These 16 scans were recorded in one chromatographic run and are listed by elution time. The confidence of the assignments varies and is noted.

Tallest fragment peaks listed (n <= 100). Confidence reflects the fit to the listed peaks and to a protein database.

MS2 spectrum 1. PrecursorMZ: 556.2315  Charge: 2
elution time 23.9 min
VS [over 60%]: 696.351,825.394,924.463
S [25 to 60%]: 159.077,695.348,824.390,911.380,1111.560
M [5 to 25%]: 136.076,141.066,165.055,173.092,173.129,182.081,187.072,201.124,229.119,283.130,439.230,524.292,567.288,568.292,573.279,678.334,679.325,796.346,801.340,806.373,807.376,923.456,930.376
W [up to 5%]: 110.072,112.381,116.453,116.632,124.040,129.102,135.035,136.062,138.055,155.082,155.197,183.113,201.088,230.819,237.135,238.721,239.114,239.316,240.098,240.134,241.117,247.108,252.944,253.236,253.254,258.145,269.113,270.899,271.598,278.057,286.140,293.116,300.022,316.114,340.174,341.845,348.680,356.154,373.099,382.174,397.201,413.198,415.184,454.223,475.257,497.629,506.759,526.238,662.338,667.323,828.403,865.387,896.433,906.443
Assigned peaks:
y1 +Y: 182.081
y6: 796.346
y7 +D: 911.380
b2 +AE: 201.088
b3 +D: 316.114
b7: 801.340
b8 +E: 930.376
y2-H2O: 293.116
a2: 173.092
imm Y: 136.076
Leading candidate: AEDAREEEY (0.90)
Share of listed intensity explained: 12%
Organism: Homo sapiens
Precursor neutral mass: 1110.448 Da
Order not shown by the fragments: A1-E2, A4-E7
Probable second peptide in the scan: GEVEQQRTY [z=2] - b2 187.072, y2 283.130, b3 286.140, b4 415.184, y3 439.230, y4 567.288, y5 695.348, y6 824.390, y7 923.456

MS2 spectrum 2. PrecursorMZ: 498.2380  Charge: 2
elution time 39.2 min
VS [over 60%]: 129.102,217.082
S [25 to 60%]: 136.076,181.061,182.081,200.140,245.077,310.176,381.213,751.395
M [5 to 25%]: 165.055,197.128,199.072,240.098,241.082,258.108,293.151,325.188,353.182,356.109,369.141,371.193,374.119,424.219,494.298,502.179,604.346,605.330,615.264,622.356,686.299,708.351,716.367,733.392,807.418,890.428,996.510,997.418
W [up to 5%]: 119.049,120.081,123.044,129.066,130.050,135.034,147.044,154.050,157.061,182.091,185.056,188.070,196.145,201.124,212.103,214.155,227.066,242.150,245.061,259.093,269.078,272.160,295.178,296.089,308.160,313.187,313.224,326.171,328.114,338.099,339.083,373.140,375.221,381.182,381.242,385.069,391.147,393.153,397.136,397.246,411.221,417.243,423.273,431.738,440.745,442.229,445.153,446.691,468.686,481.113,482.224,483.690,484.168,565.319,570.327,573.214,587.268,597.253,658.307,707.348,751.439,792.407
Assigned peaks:
y1 +Y: 182.081
y2 +K: 310.176
y3 +A: 381.213
y4 +I: 494.298
y5 +Q: 622.356
y6 +E: 751.395
b2 +DE: 245.077
b3 +E: 374.119
b4 +Q: 502.179
b5 +I: 615.264
b6 +A: 686.299
y2-NH3: 293.151
y5-NH3: 605.330
y6-H2O: 733.392
b2-H2O: 227.066
b3-H2O: 356.109
b4-H2O: 484.168
b5-H2O: 597.253
a2: 217.082
a5: 587.268
a6: 658.307
internal AK: 200.140
internal QI-CO: 214.155
internal EQ-H2O: 240.098
internal EE-H2O: 241.082
internal QI: 242.150
internal EQ: 258.108
internal EE: 259.093
internal QIA: 313.187
internal IAK: 313.224
internal EQI-H2O: 353.182
internal EQI: 371.193
internal EQIA: 442.229
imm Y: 136.076
Leading candidate: DEEQIAKY (0.99)
Share of listed intensity explained: 63%
Organism: Homo sapiens
Precursor neutral mass: 994.461 Da
Order not shown by the fragments: D1-E2

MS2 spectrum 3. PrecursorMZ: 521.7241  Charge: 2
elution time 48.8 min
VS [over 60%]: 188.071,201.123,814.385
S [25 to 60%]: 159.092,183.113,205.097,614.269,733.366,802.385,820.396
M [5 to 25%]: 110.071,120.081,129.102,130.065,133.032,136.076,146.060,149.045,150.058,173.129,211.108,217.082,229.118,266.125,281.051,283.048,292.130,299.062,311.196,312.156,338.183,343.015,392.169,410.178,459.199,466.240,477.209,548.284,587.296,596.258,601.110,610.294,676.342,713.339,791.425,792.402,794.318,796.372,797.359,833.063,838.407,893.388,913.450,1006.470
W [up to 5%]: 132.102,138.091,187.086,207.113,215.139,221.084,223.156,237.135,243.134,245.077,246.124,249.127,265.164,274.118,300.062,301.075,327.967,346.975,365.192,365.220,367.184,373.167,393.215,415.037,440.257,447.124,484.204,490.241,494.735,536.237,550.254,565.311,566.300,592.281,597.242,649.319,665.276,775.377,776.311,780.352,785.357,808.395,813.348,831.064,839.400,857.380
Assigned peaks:
y1 +M: 150.058
y2 +V: 249.127
b2 +DE: 245.077
b3 +K: 373.167
b4 +Y: 536.237
b5 +E: 665.276
b6 +E: 794.318
b7 +V: 893.388
y6-H2O: 780.352
b6-H2O: 776.311
a2: 217.082
imm Y: 136.076
Leading candidate: DEKYEEVM (0.90)
Share of listed intensity explained: 7%
Organism: Homo sapiens
Precursor neutral mass: 1041.434 Da
Order not shown by the fragments: D1-E2

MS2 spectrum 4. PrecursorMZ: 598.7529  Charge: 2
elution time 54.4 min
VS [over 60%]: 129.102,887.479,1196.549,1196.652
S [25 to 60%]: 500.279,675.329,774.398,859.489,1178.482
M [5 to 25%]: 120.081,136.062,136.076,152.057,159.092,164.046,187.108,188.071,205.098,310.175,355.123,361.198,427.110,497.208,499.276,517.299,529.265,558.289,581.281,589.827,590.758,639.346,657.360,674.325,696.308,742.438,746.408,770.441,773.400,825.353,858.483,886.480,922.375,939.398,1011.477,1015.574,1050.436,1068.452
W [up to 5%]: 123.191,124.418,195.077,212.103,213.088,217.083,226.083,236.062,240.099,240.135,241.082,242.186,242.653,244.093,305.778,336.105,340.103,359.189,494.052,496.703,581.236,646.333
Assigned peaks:
y1 +W: 205.098
y2 +R: 361.198
y4 +GY: 581.281
y5 +D: 696.308
y6 +E: 825.353
y7 +N: 939.398
y8 +E: 1068.452
b8²⁺: 496.703
y7-NH3: 922.375
y8-H2O: 1050.436
b2-H2O: 240.099
b2-NH3: 241.082
b3-NH3: 355.123
imm Y: 136.076
imm W: 159.092
Leading candidate: QENEDGYRW (0.90)
Share of listed intensity explained: 15%
Organism: Homo sapiens
Precursor neutral mass: 1195.491 Da
Order not shown by the fragments: G6-Y7

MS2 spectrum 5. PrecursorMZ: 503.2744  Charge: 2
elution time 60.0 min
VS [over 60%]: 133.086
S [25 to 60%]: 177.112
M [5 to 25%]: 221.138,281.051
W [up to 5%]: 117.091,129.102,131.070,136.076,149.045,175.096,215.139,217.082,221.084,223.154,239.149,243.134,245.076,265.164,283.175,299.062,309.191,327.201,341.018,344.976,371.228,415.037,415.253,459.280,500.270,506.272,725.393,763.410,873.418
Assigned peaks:
y4: 506.272
y6 +KE: 763.410
b2 +IE: 243.134
b3 +K: 371.228
b4 +E: 500.270
b6-H2O: 725.393
a2: 215.139
Leading candidate: IEKERSML (0.80); LEKEMRSL (0.10)
More than one sequence is compatible with the scan.
Precursor neutral mass: 1004.534 Da

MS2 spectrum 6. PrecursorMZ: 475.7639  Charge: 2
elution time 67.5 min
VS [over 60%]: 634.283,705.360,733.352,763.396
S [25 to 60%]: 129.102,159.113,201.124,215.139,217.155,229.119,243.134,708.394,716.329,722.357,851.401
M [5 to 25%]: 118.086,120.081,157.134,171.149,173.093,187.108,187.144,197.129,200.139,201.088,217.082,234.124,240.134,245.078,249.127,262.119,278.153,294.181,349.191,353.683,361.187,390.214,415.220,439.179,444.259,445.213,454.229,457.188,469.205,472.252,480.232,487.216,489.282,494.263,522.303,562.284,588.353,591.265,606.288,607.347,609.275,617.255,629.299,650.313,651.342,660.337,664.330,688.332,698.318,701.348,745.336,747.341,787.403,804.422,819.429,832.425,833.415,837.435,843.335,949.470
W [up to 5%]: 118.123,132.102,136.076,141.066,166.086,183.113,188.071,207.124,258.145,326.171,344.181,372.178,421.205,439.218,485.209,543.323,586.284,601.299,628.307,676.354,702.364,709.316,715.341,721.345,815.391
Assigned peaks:
y1 +F: 166.086
y2 +K: 294.181
y4 +AE: 494.263
y5 +L: 607.347
y6 +T: 708.394
y7 +E: 837.435
b2 +IE: 243.134
b3 +T: 344.181
y7-H2O: 819.429
b3-H2O: 326.171
a2: 215.139
imm F: 120.081
Leading candidate: IETLAEKF (0.90)
Share of listed intensity explained: 13%
Organism: Homo sapiens
Precursor neutral mass: 949.513 Da
Order not shown by the fragments: A5-E6
Probable second peptide in the scan: VELEMAKM [z=2] - b2 229.119, y2 278.153, y3 349.191, y4 480.232, y5 609.275, y6 722.357, y7 851.401

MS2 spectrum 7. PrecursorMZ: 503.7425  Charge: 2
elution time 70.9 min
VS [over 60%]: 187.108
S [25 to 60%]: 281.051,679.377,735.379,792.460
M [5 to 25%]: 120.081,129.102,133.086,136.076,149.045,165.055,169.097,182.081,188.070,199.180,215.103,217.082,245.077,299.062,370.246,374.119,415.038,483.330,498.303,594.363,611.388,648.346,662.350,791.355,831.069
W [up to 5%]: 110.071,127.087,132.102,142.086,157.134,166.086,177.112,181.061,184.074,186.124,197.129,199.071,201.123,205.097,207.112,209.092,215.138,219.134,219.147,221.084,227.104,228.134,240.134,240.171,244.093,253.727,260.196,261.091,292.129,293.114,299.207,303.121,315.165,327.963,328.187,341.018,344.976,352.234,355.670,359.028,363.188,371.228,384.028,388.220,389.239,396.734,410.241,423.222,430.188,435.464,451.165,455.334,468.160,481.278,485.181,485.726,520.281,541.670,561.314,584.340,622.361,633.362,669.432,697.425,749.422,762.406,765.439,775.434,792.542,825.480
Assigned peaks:
y1 +L: 132.102
y2 +K: 260.196
y3 +E: 389.239
y4 +M: 520.281
y5 +I: 633.362
y6 +E: 762.406
b2 +DE: 245.077
b3 +E: 374.119
y3-H2O: 371.228
a2: 217.082
Leading candidate: DEEIMEKL (0.90)
Share of listed intensity explained: 7%
Organism: Homo sapiens
Precursor neutral mass: 1005.470 Da
Order not shown by the fragments: D1-E2
Probable second peptide in the scan: DVIGKALQY [z=2] - y1 182.081, b2 215.103, b3 328.187, y3 423.222, b6 584.340, y6 679.377, b7 697.425, y7 792.460, b8 825.480

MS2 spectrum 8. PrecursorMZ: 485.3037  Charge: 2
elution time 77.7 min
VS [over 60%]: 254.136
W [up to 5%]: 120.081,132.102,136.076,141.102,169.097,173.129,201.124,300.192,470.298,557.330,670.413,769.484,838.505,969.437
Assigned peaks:
y1 +L: 132.102
y3 +PA: 300.192
y7: 769.484
b2 +TV: 201.124
b5 +KEV: 557.330
b6 +L: 670.413
b8 +PA: 838.505
a2: 173.129
Leading candidate: TVKEVLPAL (0.90)
Share of listed intensity explained: 12%
Organism: Homo sapiens
Precursor neutral mass: 968.593 Da
Order not shown by the fragments: T1-V2, K3-V5, P7-A8

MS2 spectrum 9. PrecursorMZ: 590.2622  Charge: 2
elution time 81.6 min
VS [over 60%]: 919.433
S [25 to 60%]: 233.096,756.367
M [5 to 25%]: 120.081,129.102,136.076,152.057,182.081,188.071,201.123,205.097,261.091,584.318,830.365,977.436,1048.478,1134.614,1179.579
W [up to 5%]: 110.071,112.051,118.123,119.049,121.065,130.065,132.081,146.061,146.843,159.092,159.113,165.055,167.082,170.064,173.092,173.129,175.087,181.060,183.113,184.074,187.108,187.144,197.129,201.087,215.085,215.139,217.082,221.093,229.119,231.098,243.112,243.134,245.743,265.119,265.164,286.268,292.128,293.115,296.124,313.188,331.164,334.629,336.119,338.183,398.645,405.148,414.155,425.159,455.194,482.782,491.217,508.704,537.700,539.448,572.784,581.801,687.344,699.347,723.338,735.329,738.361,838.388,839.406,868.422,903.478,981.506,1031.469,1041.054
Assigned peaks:
y1 +Y: 182.081
y2 +R: 338.183
y4 +FV: 584.318
y5 +D: 699.347
y6 +G: 756.367
y7 +Y: 919.433
y8 +E: 1048.478
b2 +ME: 261.091
y6-H2O: 738.361
b8-NH3²⁺: 491.217
a2: 233.096
internal YG: 221.093
internal EY-CO: 265.119
internal EY: 293.115
internal YGD: 336.119
imm F: 120.081
imm Y: 136.076
Leading candidate: MEYGDFVRY (0.99)
Share of listed intensity explained: 56%
Organism: Homo sapiens
Precursor neutral mass: 1178.510 Da
Order not shown by the fragments: F6-V7

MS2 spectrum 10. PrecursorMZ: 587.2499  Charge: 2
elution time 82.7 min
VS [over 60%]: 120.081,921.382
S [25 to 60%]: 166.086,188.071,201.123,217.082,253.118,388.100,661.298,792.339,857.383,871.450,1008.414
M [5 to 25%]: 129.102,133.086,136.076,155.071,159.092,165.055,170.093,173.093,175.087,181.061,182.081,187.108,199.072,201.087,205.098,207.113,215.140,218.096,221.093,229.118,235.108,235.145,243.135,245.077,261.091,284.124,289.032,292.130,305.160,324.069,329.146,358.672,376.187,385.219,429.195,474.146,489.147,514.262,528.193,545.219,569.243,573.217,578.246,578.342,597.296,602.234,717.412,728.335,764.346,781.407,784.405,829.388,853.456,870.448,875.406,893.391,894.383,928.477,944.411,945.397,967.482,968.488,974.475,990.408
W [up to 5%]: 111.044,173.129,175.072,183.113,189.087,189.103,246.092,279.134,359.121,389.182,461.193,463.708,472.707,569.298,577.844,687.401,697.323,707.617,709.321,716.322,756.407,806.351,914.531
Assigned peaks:
y1 +F: 166.086
y2 +S: 253.118
b2 +DI: 229.118
b3 +R: 385.219
b4 +E: 514.262
b5 +M[Oxidation]: 661.298
b6 +M: 792.339
b7 +E: 921.382
b7²⁺: 461.193
b8 +S: 1008.414
y2-H2O: 235.108
b5-CH4SO: 597.296
b6-CH4SO: 728.335
b7-CH4SO: 857.383
b8-CH4SO: 944.411
b8-H2O: 990.408
a2: 201.123
a6: 764.346
a7: 893.391
precursor-H2O²⁺: 578.246
imm F: 120.081
Leading candidate: DIREM[Oxidation]MESF (0.98)
Share of listed intensity explained: 44%
Organism: Homo sapiens
Precursor neutral mass: 1172.485 Da
Order not shown by the fragments: D1-I2

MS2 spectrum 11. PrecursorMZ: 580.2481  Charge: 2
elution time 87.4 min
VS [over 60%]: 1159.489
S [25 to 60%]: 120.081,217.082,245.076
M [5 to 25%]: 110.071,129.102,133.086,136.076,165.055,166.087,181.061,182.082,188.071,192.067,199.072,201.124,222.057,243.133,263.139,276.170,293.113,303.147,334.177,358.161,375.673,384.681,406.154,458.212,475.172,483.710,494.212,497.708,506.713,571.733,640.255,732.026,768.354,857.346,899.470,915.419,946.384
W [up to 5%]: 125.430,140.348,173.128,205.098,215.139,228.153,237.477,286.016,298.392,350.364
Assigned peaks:
y1 +F: 166.087
y2 +H: 303.147
y3 +C: 406.154
y5 +SF: 640.255
y6 +K: 768.354
y6²⁺: 384.681
y7 +F: 915.419
y7²⁺: 458.212
b2 +DE: 245.076
b7: 857.346
b8²⁺ +H: 497.708
y6-H2O²⁺: 375.673
a2: 217.082
precursor-NH3²⁺: 571.733
precursor: 1159.489
internal SFCH: 475.172
imm H: 110.071
imm F: 120.081
Leading candidate: DEFKSFCHF (0.99)
Share of listed intensity explained: 54%
Organism: Homo sapiens
Precursor neutral mass: 1158.482 Da
Order not shown by the fragments: D1-E2, S5-F6

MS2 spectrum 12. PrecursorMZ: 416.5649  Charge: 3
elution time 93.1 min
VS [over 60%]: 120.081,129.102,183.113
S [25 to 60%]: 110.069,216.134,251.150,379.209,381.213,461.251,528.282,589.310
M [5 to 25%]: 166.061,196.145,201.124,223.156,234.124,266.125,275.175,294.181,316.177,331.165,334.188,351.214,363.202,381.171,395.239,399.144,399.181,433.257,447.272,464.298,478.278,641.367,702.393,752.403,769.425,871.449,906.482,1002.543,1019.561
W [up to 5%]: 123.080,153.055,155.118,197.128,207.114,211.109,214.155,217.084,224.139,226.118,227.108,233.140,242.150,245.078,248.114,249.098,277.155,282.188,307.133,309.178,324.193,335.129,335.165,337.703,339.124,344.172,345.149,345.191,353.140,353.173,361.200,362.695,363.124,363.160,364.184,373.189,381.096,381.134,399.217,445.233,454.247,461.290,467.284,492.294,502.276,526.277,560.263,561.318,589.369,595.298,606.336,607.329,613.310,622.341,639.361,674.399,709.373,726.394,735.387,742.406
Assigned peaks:
y2 +KF: 294.181
y3 +S: 381.213
y4 +F: 528.282
y5 +I: 641.367
y6 +Q: 769.425
y7 +H: 906.482
y8 +L: 1019.561
y2-NH3: 277.155
y3-H2O: 363.202
y3-NH3: 364.184
y6-NH3: 752.403
y7-NH3²⁺: 445.233
y8-NH3: 1002.543
b2-H2O: 211.109
b3-H2O: 324.193
b4-H2O: 461.251
b5-H2O: 589.310
b6-H2O: 702.393
a2: 201.124
internal LHQ: 379.209
internal VLHQ: 478.278
internal LHQI: 492.294
internal HQIF: 526.277
imm H: 110.069
imm F: 120.081
Leading candidate: EVLHQIFSKF (0.99)
Share of listed intensity explained: 40%
Organism: Homo sapiens
Precursor neutral mass: 1246.673 Da
Order not shown by the fragments: E1-V2, K9-F10

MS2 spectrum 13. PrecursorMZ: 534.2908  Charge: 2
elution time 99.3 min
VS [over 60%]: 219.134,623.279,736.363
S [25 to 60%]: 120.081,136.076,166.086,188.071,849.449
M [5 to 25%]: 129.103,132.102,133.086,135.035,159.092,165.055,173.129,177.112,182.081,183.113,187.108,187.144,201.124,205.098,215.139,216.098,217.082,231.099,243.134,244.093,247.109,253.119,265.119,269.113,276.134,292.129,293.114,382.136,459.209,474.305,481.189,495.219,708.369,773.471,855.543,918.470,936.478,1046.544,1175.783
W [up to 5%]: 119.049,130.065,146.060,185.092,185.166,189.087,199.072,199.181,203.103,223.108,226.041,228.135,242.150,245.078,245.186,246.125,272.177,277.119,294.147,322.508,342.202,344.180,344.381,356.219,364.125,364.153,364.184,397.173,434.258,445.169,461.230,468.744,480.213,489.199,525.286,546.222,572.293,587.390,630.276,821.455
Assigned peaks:
y1 +L: 132.102
y2 +S: 219.134
b2 +DE: 245.078
b3 +H: 382.136
b4 +L: 495.219
b5 +Q: 623.279
b6 +L: 736.363
b7 +I: 849.449
b8 +S: 936.478
b8²⁺: 468.744
y2-H2O: 201.124
b3-H2O: 364.125
b8-H2O: 918.470
a2: 217.082
a6: 708.369
a7: 821.455
precursor-H2O²⁺: 525.286
Leading candidate: DEHLQLISL (0.99)
Share of listed intensity explained: 41%
Organism: Homo sapiens
Precursor neutral mass: 1066.567 Da
Order not shown by the fragments: D1-E2

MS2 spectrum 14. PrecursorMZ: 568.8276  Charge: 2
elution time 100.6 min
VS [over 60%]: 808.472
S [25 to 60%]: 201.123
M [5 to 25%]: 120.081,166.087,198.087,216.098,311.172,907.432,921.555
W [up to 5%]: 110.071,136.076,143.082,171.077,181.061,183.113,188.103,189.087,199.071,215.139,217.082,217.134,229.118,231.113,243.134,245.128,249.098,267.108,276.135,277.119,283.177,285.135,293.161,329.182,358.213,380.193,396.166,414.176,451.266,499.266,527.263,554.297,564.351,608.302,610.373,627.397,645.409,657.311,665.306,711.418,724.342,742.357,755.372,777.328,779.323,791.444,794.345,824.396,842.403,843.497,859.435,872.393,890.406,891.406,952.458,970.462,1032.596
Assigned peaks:
y3 +IRY: 451.266
y4 +I: 564.351
y5 +F: 711.418
y6 +P: 808.472
y7 +I: 921.555
b2 +NT: 216.098
b3 +I: 329.182
y6-NH3: 791.444
b2-H2O: 198.087
b2-NH3: 199.071
b3-H2O: 311.172
a2: 188.103
internal TI: 215.139
internal PF-CO: 217.134
internal PF: 245.128
internal IPF: 358.213
internal PFIIR: 627.397
imm F: 120.081
imm Y: 136.076
Leading candidate: NTIPFIIRY (0.99)
Share of listed intensity explained: 55%
Organism: Homo sapiens
Precursor neutral mass: 1135.641 Da
Order not shown by the fragments: N1-T2, I7-Y9
Probable second peptide in the scan: DLIEHFSQF [z=2] - y1 166.087, b2 229.118, b5 608.302, y5 665.306, b6 755.372, y6 794.345, b7 842.403, y7 907.432, b8 970.462

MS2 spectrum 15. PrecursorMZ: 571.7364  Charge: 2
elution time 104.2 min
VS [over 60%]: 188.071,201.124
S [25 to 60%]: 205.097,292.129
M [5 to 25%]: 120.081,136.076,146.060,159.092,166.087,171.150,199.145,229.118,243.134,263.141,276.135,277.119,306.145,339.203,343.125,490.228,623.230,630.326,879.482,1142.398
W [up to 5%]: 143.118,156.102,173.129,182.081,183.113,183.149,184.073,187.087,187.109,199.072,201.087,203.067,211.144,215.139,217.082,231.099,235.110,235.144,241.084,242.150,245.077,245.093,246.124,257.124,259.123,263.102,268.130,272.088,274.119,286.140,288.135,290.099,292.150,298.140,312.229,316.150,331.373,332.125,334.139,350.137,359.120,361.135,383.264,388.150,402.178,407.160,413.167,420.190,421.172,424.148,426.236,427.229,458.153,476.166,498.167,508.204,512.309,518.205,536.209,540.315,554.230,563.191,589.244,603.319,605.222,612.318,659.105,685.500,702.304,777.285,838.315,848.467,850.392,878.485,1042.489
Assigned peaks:
y1 +W: 205.097
y2 +S: 292.129
y3 +D: 407.160
y4 +F: 554.230
b2 +DI: 229.118
b3 +S: 316.150
b5 +DS: 518.205
b6 +A: 589.244
y1-H2O: 187.087
y2-H2O: 274.119
y4-H2O: 536.209
b3-H2O: 298.140
b4-H2O: 413.167
a2: 201.124
internal SDS-H2O: 272.088
internal SAF-H2O: 288.135
internal SDS: 290.099
internal SAF: 306.145
internal FDS-H2O: 332.125
internal AFD: 334.139
internal FDS: 350.137
internal SDSA: 361.135
internal DSAF: 421.172
imm F: 120.081
imm W: 159.092
Leading candidate: DISDSAFDSW (0.99)
Share of listed intensity explained: 37%
Organism: Homo sapiens
Precursor neutral mass: 1141.458 Da
Order not shown by the fragments: D1-I2, D4-S5
Probable second peptide in the scan: VVIAEPLQSW [z=2] - b2 199.145, b3 312.229, b4 383.264, y3 420.190, b5 512.309, y5 630.326

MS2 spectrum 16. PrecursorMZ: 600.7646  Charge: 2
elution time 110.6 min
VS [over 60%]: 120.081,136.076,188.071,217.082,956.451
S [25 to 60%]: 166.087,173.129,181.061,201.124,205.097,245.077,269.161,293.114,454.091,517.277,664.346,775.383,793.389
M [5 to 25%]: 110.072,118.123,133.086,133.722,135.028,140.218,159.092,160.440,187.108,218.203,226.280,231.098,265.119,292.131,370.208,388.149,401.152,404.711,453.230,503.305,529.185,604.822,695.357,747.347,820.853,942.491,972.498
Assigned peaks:
y2 +HL: 269.161
y3 +T: 370.208
y4 +F: 517.277
y5 +F: 664.346
y6 +E: 793.389
y7 +Y: 956.451
b2 +DE: 245.077
y6-H2O: 775.383
a2: 217.082
internal EY-CO: 265.119
internal EY: 293.114
imm H: 110.072
imm F: 120.081
imm Y: 136.076
Leading candidate: DEYEFFTHL (0.99)
Share of listed intensity explained: 50%
Organism: Homo sapiens
Precursor neutral mass: 1199.515 Da
Order not shown by the fragments: D1-E2, H8-L9

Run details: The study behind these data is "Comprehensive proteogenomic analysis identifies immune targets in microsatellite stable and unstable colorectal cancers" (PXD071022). The sample was taken from Homo sapiens. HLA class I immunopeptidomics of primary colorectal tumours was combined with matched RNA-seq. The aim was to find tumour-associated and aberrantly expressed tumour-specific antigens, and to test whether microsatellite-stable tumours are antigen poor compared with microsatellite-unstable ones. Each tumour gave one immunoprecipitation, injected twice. Recorded for this sample: material: primary tumor tissue (large intestine); clinical group: colorectal adenocarcinoma; extract: HLA class I peptides (W6/32 immunoprecipitation). No protease was used to prepare these peptides. For these measurements the instrument was Orbitrap Ascend.